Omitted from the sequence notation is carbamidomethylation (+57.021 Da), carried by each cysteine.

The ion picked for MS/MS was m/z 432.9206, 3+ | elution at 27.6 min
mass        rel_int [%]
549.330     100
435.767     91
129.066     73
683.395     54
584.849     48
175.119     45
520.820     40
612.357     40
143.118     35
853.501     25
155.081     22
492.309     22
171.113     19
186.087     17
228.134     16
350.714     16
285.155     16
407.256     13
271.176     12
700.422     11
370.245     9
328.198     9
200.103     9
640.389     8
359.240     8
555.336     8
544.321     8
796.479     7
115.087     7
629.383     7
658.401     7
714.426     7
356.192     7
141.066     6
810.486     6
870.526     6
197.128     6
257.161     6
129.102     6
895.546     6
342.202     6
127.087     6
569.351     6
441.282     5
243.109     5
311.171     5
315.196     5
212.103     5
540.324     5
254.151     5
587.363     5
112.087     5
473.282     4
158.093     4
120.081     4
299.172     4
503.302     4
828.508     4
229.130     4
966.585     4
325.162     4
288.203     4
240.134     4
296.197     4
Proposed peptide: GAAGGLGLAGGRALR (confidence 0.99)
Error: -1.7 ppm; Cleavages seen: 11 of 14; Precursor neutral mass: 1295.740 Da; Order taken from the database: G1-A2, G10-R12
Explained peaks:
- 112.09: imm. R-NH3
- 129.07: b_2
- 143.12: int. GL-CO
- 158.09: y_1-NH3
- 171.11: int. GL
- 175.12: y_1
- 186.09: int. AGG
- 200.10: b_3
- 228.13: int. GGL
- 271.18: y_2-NH3
- 285.16: int. GGLG
- 288.20: y_2
- 299.17: int. AGGL
- 315.20: y_6++
- 342.20: y_7-NH3++
- 350.71: y_7++
- 359.24: y_3
- 407.26: y_8++
- 435.77: y_9++
- 492.31: y_10++
- 520.82: y_11++
- 549.33: y_12++
- 555.34: y_5-NH3
- 584.85: y_13++
- 612.36: y_6-NH3
- 629.38: y_6
- 683.40: y_7-NH3
- 700.42: y_7
- 796.48: y_8-NH3
- 853.50: y_9-NH3
- 870.53: y_9
- 966.59: y_10-NH3

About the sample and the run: The fragmentation method was HCD. Sample: chemically synthesised peptides.